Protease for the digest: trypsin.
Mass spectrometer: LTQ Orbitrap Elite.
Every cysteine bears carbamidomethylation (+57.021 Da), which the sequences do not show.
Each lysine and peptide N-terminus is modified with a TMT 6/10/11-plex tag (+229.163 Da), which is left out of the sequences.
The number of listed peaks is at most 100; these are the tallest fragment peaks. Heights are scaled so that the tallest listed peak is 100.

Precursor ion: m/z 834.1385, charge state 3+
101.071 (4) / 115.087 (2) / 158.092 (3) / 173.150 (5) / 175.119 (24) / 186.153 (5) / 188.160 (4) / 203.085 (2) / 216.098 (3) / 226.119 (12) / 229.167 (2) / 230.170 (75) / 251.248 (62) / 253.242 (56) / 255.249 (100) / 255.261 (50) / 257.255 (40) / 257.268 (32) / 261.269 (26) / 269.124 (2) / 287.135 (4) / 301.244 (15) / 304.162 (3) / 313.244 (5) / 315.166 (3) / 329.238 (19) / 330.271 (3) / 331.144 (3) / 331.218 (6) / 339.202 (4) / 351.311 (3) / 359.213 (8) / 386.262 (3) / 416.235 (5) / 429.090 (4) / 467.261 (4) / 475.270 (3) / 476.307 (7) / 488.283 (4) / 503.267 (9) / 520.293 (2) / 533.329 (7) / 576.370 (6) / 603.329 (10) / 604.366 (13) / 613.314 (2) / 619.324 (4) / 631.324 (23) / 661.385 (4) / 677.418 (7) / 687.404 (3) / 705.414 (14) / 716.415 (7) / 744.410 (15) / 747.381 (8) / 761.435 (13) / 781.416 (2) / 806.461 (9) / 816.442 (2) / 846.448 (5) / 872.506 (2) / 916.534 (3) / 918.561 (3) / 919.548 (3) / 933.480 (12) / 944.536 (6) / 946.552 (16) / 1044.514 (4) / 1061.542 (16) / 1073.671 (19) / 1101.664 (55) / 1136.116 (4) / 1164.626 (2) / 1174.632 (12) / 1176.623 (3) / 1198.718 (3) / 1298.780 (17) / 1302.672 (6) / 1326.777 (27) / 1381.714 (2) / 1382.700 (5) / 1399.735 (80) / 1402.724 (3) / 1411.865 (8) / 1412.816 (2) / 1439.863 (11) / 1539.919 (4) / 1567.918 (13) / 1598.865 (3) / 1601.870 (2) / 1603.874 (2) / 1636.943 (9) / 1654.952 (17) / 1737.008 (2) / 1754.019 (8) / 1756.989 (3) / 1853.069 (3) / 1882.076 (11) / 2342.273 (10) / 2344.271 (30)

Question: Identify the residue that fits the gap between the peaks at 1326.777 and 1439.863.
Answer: They sit 113.086 apart, and that matches leucine or isoleucine (L/I) (residue mass 113.084).

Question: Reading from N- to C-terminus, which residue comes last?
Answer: Arginine, i.e. R.

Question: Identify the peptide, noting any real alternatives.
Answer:
1. EGSQLKPQIQSVQMAIER, 0.99

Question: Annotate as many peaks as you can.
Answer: 175.12 is y1+ | 304.16 is y2+ | 488.28 is y4+ | 619.32 is y5+ | 747.38 is y6+ | 846.45 is y7+ | 933.48 is y8+ | 1061.54 is y9+ | 1174.63 is y10+ | 1302.67 is y11+ | 1399.74 is y12+ | 1756.99 is y13+ | 359.21 is b1+ | 416.24 is b2+ | 503.27 is b3+ | 631.32 is b4+ | 744.41 is b5+ | 1101.66 is b6+ | 1198.72 is b7+ | 1326.78 is b8+ | 1439.86 is b9+ | 1567.92 is b10+ | 1654.95 is b11+ | 1754.02 is b12+ | 1882.08 is b13+ | 158.09 is y1-NH3+ | 287.14 is y2-NH3+ | 1044.51 is y9-NH3+ | 1381.71 is y12-H2O+ | 1382.70 is y12-NH3+ | 613.31 is b4-H2O+ | 1636.94 is b11-H2O+ | 1737.01 is b12-NH3+ | 331.22 is a1+ | 475.27 is a3+ | 603.33 is a4+ | 716.42 is a5+ | 1073.67 is a6+ | 1298.78 is a8+ | 1411.87 is a9+ | 1539.92 is a10+ | 315.17 is internal QSV | 331.14 is internal QMA | 339.20 is internal PQI | 467.26 is internal PQIQ | 101.07 is imm(Q) | 230.17 is intact tag

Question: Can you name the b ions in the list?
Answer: b1, b2, b3, b4, b5, b6, b7, b8, b9, b10, b11, b12 and b13.

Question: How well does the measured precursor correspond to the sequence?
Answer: Calculation gives m/z 834.1368, hence an error of +2.1 ppm.

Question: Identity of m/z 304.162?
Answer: The peak at m/z 304.162 is y2+: the last 2 residues (ER), charge 1+.